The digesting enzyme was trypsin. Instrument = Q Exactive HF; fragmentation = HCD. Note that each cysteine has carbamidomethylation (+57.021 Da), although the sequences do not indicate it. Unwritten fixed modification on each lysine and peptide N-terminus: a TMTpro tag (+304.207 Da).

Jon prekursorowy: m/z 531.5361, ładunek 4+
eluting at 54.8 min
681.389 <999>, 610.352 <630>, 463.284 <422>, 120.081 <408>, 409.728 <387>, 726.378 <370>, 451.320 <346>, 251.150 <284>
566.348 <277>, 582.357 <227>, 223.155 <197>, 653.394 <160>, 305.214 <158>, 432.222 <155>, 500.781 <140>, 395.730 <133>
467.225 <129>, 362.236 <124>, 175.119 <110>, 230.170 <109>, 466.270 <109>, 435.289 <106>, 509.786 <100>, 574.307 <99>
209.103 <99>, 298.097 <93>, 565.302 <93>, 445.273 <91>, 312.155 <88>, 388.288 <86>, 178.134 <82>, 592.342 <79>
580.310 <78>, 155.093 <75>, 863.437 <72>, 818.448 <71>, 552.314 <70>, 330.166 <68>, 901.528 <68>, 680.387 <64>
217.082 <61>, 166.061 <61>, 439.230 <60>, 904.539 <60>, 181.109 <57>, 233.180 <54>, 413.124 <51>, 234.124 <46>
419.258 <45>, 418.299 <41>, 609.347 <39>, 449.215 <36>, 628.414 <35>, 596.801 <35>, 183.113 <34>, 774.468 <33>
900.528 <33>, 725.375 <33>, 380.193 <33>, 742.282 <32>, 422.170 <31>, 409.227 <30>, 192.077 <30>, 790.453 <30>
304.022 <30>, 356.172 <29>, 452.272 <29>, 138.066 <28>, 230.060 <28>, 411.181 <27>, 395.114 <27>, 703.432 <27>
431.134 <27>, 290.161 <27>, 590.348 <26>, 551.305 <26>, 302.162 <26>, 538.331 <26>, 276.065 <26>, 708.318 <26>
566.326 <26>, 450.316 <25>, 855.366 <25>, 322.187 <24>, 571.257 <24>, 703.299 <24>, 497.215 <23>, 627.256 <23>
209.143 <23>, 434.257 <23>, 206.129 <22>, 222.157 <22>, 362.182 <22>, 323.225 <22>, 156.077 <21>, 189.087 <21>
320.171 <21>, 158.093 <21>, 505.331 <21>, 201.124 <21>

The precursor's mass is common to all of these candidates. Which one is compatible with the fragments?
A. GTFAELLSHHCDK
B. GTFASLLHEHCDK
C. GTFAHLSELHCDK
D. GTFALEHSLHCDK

C, sequence GTFAHLSELHCDK. Series b and y, matched ions: 9 for A, 10 for B, 15 for C and 10 for D.

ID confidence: almost certain
Annotated peaks:
| m/z | ion |
|---|---|
| 120.081 | imm. F |
| 181.109 | int. AH-CO |
| 183.113 | int. LS-H2O |
| 189.087 | int. SE-CO |
| 201.124 | int. LS |
| 209.103 | int. AH |
| 217.082 | int. SE |
| 223.155 | int. HL-CO |
| 251.150 | int. HL |
| 276.065 | int. CD |
| 298.097 | int. HC |
| 305.214 | whole tag |
| 312.155 | int. LSE-H2O |
| 322.187 | int. AHL |
| 330.166 | int. LSE |
| 356.172 | int. FAH |
| 362.182 | int. ELH-H2O |
| 362.236 | b1 |
| 380.193 | int. ELH |
| 409.728 | b5 2+ |
| 411.181 | int. LHC |
| 413.124 | int. HCD |
| 432.222 | y4 2+ |
| 435.289 | a2 |
| 445.273 | b2-H2O |
| 451.320 | y1 |
| 463.284 | b2 |
| 466.270 | b6 2+ |
| 467.225 | int. HLSE |
| 500.781 | b7-H2O 2+ |
| 509.786 | b7 2+ |
| 565.302 | b8-H2O 2+ |
| 566.348 | y2 |
| 574.307 | b8 2+ |
| 582.357 | a3 |
| 592.342 | b3-H2O |
| 596.801 | y7 2+ |
| 610.352 | b3 |
| 653.394 | a4 |
| 681.389 | b4 |
| 726.378 | y3 |
| 790.453 | a5 |
| 818.448 | b5 |
| 863.437 | y4 |